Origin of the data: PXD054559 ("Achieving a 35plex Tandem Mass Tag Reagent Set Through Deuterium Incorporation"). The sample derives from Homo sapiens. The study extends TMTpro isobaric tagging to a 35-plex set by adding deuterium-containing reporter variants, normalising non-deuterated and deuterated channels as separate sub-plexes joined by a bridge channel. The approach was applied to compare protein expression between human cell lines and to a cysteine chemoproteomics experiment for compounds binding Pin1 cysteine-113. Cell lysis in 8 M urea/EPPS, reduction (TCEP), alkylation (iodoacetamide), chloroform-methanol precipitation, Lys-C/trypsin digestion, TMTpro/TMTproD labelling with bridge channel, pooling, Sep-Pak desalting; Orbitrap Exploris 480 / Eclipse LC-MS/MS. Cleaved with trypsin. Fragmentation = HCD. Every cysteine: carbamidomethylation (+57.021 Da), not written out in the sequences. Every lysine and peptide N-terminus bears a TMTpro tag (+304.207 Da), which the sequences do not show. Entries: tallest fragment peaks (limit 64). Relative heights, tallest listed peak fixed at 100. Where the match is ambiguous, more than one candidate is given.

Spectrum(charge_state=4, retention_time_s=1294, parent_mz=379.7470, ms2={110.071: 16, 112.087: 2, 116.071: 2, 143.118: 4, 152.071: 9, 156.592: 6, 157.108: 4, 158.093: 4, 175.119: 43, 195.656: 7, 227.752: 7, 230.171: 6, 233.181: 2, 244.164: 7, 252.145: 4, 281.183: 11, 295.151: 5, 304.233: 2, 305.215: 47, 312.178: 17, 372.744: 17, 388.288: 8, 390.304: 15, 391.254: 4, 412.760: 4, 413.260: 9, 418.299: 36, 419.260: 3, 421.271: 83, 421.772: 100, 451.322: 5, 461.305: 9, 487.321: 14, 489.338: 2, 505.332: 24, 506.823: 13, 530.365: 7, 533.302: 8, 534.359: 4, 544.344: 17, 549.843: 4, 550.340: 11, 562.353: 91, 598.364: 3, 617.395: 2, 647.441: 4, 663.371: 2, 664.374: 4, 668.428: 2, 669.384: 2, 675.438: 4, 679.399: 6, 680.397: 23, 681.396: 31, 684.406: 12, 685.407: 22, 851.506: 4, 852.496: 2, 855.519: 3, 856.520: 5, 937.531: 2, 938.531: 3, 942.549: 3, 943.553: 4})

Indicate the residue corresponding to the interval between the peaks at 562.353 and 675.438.
For a gap of 113.085, the match is leucine or isoleucine (L/I), with residue mass 113.084.

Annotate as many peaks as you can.
175.12	y1+ +R
312.18	y2+ +H
156.59	y2++
372.74	y3++ +K
421.27	y4++ +P
281.18	y4+++
549.84	y7++ +SGL
418.30	b1+ +L
505.33	b2+ +S
562.35	b3+ +G
675.44	b4+ +L
157.11	y1-H2O+
158.09	y1-NH3+
295.15	y2-NH3+
412.76	y4-NH3++
487.32	b2-H2O+
544.34	b3-H2O+
390.30	a1+
534.36	a3+
647.44	a4+
530.37	internal PK
110.07	imm. H
112.09	imm. R-NH3
305.22	whole tag

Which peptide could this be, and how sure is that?
LSGLPKHR (99%)

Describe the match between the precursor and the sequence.
m/z (calc) = 379.7458; error = +3.1 ppm.

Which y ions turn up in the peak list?
y1, y2, y3, y4 and y7.